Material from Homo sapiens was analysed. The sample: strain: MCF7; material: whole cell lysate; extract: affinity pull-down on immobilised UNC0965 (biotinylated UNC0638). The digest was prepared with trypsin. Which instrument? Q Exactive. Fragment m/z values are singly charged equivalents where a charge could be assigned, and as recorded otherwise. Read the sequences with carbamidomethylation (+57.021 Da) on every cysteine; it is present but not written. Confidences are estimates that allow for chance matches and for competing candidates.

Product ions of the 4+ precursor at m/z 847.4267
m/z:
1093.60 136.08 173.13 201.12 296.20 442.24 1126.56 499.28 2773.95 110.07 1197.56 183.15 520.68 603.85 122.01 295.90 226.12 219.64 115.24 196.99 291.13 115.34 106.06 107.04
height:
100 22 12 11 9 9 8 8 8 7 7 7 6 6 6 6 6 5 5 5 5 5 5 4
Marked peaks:
mz,ion
442.24,y7²⁺
1093.60,y9
603.85,y10²⁺
201.12,b2
296.20,b3-H2O
173.13,a2
110.07,Imm-H
136.08,Imm-Y
First choice: LSIMSEEELTHIFGDLDSYIPLHEDLLTR (uncertain, 60%) or anything else (uncertain, 40%)